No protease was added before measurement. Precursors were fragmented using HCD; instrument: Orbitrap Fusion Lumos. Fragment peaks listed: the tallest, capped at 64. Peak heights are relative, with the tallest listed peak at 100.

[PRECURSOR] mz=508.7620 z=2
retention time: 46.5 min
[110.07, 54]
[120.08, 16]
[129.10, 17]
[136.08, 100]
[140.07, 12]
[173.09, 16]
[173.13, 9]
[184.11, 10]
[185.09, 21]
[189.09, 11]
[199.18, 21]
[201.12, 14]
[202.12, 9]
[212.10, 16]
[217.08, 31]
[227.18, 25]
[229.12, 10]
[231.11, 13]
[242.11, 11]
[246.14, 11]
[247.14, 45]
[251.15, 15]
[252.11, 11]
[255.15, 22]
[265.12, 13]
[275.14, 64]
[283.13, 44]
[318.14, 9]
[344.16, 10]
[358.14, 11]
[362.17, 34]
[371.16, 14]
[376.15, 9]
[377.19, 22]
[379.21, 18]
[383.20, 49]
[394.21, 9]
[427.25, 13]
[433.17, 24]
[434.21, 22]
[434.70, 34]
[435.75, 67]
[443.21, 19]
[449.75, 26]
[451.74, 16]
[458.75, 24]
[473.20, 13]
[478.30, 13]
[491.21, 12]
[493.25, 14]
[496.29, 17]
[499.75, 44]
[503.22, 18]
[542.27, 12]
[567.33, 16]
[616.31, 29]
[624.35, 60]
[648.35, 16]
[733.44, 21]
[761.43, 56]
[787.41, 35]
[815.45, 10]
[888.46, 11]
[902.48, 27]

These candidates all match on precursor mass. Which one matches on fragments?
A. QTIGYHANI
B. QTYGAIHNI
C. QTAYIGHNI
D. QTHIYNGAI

Candidate B, QTYGAIHNI. Matched b and y ion counts: 5 for A, 9 for B, 6 for C and 4 for D.

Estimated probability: 0.99
Fragment assignments:
110.07 imm H
136.08 imm Y
202.12 a(2)
212.10 b(2)-H2O
229.12 y(2)-NH3
246.14 y(2)
251.15 int. IH
252.11 int. HN
265.12 int. TY
376.15 b(3)-NH3
377.19 b(7)-H2O++
379.21 int. GAIH
383.20 y(3)
394.21 y(7)++
433.17 b(4)-NH3
434.21 b(8)-H2O++
434.70 b(8)-NH3++
443.21 b(8)++
496.29 y(4)
499.75 precursor-H2O++
503.22 b(5)-H2O
567.33 y(5)
616.31 b(6)-H2O
624.35 y(6)
787.41 y(7)
888.46 y(8)